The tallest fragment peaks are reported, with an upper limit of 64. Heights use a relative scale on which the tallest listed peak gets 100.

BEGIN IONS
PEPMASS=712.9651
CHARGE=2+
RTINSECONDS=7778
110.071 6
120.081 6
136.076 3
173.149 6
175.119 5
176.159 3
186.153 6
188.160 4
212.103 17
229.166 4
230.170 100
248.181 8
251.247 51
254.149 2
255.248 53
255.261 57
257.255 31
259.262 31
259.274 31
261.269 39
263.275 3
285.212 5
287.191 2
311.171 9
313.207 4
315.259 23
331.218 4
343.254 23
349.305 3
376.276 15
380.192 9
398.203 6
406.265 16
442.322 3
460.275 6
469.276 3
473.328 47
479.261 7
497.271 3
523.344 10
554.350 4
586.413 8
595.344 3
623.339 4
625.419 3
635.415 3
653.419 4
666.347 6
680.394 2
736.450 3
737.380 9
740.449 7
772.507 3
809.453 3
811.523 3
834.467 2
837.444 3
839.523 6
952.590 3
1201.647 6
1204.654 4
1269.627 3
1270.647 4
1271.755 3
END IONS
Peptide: (tmt)-LPNVSVIPK(tmt) [0.99]
Monoisotopic mass: 1423.9168 Da | Error: -0.8 ppm | Backbone bonds with an ion: 7 of 8 | Precursor neutral mass: 1423.916 Da | Order taken from the database: P2-N3
Fragment matches:
whole tag	230.170
a(1)	315.259
b(1)	343.254
y(1)	376.276
y(2)	473.328
b(3)	554.350
y(3)	586.413
a(4)	625.419
b(4)	653.419
b(5)	740.449
y(5)	772.507
a(6)	811.523
b(6)	839.523

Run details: Source species: Mytilus galloprovincialis. Experimental condition: material: oocytes; multiplexed conditions: seawater control, DMSO 1.5 M, ethylene glycol 1.5 M, each cryoprotectant with flash freezing or monitored slow freezing; fraction: 8. Proteolytic enzyme: trypsin. For these measurements the instrument was LTQ Orbitrap Elite.